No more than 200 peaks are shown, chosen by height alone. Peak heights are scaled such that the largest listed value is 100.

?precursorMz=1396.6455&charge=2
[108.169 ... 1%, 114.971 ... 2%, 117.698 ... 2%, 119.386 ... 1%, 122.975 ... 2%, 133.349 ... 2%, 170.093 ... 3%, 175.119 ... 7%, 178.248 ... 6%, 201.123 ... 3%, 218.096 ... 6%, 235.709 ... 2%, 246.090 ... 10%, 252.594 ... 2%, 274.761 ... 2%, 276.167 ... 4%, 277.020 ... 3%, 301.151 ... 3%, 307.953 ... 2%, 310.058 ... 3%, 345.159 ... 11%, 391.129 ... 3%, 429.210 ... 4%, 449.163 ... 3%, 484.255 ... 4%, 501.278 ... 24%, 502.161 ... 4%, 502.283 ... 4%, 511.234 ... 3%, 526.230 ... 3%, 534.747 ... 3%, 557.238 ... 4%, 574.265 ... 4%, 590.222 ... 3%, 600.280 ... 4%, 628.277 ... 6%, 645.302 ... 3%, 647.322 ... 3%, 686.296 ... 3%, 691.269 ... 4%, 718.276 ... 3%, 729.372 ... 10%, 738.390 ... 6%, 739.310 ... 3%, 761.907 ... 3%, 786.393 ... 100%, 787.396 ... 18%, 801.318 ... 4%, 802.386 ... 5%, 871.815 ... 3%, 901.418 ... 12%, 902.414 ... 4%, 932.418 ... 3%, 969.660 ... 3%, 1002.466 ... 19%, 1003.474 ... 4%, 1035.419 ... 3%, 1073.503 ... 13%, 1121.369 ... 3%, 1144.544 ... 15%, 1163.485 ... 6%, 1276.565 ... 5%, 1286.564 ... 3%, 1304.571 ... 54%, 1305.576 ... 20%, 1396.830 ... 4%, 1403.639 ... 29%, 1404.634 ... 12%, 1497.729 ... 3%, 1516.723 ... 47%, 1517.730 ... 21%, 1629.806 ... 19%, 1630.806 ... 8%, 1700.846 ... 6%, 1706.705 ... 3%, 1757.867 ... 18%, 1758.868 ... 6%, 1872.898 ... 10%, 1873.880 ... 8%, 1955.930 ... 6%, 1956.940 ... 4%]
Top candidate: NMVTGAAQM[Oxidation]DGAILVC[Carbamidomethyl]AATDGPMPQTR - near certain, 99%
Modifications: oxidation on M9 and carbamidomethylation on C16 | Molecular formula: C113H190N34O40S4 | Matched intensity: 82% | Bond coverage: 20 of 26 | Protein match: Elongation factor Tu (tuf, A0A2G9IHV0) | Position in protein: 93-119 | Protein's organism: Prevotella intermedia | Neutral mass: 2791.276 Da | Order not shown by the fragments: N1-M2, T4-A6, Q8-M9, P22-M23, P24-Q25
Ion assignments:
m/z 175.119: y1
m/z 201.123: int VT
m/z 218.096: a2
m/z 246.090: b2
m/z 276.167: y2
m/z 301.151: int TGAA
m/z 345.159: b3
m/z 391.129: int QM[Oxidation]D
m/z 484.255: y4-NH3
m/z 501.278: y4
m/z 502.283: y4 isotope
m/z 557.238: b6-NH3
m/z 574.265: b6
m/z 628.277: b7-NH3
m/z 645.302: b7
m/z 729.372: y6
m/z 786.393: y7
m/z 787.396: y7 isotope
m/z 901.418: y8
m/z 902.414: y8 isotope
m/z 1002.466: y9
m/z 1003.474: y9 isotope
m/z 1035.419: b10
m/z 1073.503: y10
m/z 1144.544: y11
m/z 1163.485: b12
m/z 1276.565: b13
m/z 1286.564: y12-H2O
m/z 1304.571: y12
m/z 1305.576: y12 isotope
m/z 1403.639: y13
m/z 1404.634: y13 isotope
m/z 1516.723: y14
m/z 1517.730: y14 isotope
m/z 1629.806: y15
m/z 1630.806: y15 isotope
m/z 1700.846: y16
m/z 1757.867: y17
m/z 1758.868: y17 isotope
m/z 1872.898: y18
m/z 1955.930: y19-CH4SO
m/z 1956.940: y19-CH4SO isotope

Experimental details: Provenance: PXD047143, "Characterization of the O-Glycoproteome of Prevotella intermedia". The biological material was derived from Prevotella intermedia ATCC 25611 = DSM 20706. Sample conditions: strain: ATCC 25611. Proteolysis was carried out with trypsin. Instrument of acquisition: Orbitrap Fusion Lumos.